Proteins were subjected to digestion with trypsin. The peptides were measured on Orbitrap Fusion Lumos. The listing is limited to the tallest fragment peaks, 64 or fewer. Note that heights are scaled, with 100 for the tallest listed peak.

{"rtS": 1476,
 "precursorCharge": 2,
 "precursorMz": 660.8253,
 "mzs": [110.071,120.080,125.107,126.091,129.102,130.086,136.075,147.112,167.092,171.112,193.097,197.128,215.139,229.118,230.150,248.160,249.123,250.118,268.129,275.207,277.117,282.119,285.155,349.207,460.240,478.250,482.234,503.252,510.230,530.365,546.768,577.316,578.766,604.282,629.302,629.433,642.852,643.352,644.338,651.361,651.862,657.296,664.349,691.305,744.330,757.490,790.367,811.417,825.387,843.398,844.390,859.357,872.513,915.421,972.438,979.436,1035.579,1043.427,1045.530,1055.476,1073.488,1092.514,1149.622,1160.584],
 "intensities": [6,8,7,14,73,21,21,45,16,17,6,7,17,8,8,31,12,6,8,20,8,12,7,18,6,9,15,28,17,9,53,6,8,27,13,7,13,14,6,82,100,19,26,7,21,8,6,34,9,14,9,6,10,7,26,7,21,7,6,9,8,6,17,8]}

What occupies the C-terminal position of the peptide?
Lysine, written K.

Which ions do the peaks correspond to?
147.112 y1 | 248.160 y2 | 349.207 y3 | 478.250 y4 | 577.316 y5 | 664.349 y6 | 811.417 y7 | 503.252 y8(2+) | 546.768 y9(2+) | 604.282 y10(2+) | 229.118 b2 | 510.230 b4 | 657.296 b5 | 744.330 b6 | 843.398 b7 | 972.438 b8 | 1073.488 b9 | 129.102 y1-H2O | 130.086 y1-NH3 | 230.150 y2-H2O | 460.240 y4-H2O | 825.387 b7-H2O | 1055.476 b9-H2O | 578.766 b10-H2O(2+) | 482.234 a4 | 629.302 a5 | 282.119 internal SH[Carbamidomethyl] | 110.071 Imm-H | 120.080 Imm-F

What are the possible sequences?
IDSH[Carbamidomethyl]FSVETTK (90%)

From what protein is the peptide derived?
Aminopeptidase (CTM59_12260, A0A0H5B800), residues 69 to 79 (shared; other genes: 6).